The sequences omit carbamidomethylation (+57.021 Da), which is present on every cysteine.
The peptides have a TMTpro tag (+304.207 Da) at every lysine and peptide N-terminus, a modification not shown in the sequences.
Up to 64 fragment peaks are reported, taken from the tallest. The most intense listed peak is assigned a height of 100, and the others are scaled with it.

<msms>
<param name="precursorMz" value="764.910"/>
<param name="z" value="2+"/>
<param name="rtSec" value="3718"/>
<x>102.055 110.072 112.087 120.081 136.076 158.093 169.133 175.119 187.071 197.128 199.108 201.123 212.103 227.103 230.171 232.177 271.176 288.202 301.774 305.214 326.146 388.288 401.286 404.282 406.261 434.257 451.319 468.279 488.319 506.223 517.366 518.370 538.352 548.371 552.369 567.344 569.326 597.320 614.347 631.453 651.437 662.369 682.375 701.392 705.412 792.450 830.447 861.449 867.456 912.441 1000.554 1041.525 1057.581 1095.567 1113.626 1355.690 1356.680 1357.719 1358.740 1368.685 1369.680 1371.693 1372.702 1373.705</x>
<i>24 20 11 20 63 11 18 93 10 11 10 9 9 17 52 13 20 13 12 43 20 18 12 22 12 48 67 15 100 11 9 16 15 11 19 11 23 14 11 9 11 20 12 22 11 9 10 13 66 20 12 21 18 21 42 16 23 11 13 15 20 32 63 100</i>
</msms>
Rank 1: EIDTYDTVLR
Estimated confidence: 99%
Theoretical neutral mass: 1527.8105 Da | Matched intensity: 35% | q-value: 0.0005 | Order taken from the database: I2-D3, T4-D6, T7-V8
Peak annotations:
imm(E): 102.055
imm(R-NH3): 112.087
imm(Y): 136.076
y1-NH3: 158.093
y1: 175.119
y2-NH3: 271.176
y2: 288.202
whole tag: 305.214
a1: 406.261
b1: 434.257
y4: 488.319
b3: 662.369
y7: 867.456
y9: 1095.567

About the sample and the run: The biological material was derived from Arabidopsis thaliana. Sample details: material: seedlings; medium: MS solid medium. Protease used: trypsin. Instrument used: Q Exactive HF. Fragmentation used: HCD.